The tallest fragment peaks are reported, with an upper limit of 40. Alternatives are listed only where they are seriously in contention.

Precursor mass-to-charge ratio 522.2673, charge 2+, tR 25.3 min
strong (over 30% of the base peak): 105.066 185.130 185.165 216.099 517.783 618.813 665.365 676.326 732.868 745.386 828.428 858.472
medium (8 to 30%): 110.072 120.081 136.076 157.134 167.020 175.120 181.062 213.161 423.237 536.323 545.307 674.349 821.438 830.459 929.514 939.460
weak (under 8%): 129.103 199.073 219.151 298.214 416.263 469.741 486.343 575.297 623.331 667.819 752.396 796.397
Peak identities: 120.08 is imm. F, 136.08 is imm. Y, 175.12 is y1, 199.07 is b2-NH3, 216.10 is b2, 423.24 is y3, 469.74 is y7-H2O++, 536.32 is y4, 665.37 is y5, 828.43 is y6, 939.46 is y7-NH3
Suggested sequence: SQYELFTR
Match confidence: 99%
Modified residues: none
Molecular formula: C47H70N12O15
Monoisotopic mass: 1042.5084 Da
Mass error: +11.2 ppm
Share of listed intensity explained: 33%
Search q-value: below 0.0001
From protein: NeuB family protein (DVU_0349, Q72F65)
Organism: Nitratidesulfovibrio vulgaris
Neutral mass: 1042.520 Da
Residues whose order the peaks leave open: S1-Q2, F6-T7
Probable second peptide in the scan: LALAEELQR (2+, m/z 521.80): 185.13 is b2, 298.21 is b3, 416.26 is y3, 545.31 is y4, 674.35 is y5, 745.39 is y6, 858.47 is y7, 929.51 is y8

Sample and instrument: Organisms in this study: Nitratidesulfovibrio vulgaris str. Hildenborough and Methanococcus maripaludis S2. Sample conditions: material: whole cells; medium: CCMA medium, anaerobic, 37 °C; time: stationary phase. Cleaved with trypsin. Spectra were acquired by HCD fragmentation; the instrument was Orbitrap Exploris 480.